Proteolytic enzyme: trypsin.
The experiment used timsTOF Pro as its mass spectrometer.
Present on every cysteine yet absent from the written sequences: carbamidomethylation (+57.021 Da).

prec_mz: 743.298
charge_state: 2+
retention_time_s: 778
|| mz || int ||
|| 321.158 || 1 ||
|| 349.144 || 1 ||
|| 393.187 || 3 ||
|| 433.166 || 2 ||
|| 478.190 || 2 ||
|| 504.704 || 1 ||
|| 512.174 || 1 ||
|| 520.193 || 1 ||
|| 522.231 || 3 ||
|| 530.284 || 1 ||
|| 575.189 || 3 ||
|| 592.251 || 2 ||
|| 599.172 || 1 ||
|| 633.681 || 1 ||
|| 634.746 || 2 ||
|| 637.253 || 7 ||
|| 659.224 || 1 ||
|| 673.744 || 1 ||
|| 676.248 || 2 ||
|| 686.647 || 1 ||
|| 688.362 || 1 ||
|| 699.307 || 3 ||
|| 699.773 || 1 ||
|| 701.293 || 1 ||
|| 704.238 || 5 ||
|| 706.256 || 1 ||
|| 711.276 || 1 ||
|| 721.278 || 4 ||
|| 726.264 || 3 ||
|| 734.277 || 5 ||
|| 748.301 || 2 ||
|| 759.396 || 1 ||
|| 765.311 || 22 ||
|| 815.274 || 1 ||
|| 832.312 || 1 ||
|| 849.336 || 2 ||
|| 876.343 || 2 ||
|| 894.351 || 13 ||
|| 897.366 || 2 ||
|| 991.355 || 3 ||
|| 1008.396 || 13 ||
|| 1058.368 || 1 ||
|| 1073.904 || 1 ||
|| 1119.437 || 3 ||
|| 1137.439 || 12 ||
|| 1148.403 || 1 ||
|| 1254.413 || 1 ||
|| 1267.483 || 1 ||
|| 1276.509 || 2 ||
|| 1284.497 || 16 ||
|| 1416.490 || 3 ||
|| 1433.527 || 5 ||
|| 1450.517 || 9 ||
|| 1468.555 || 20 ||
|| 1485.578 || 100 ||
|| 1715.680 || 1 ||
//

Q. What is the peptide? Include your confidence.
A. SNFENEQDEMSR
Probability correct: 0.99

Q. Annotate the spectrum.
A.
mz,ion
1485.578,p
765.311,y6
1284.497,y10
1008.396,y8
894.351,y7
1137.439,y9
637.253,y5
734.277,p-18(2+)
704.238,b6-17
721.278,b6
522.231,y4
991.355,y8-17
393.187,y3
1119.437,y9-18
478.190,b4
748.301,y6-17
876.343,y7-18
849.336,b7
349.144,b3
699.773,y11(2+)
321.158,a3
1267.483,y10-17
504.704,y8(2+)
832.312,b7-17

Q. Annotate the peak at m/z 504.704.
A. The ion y8(2+) accounts for m/z 504.704: the last 8 residues (NEQDEMSR), charge 2+.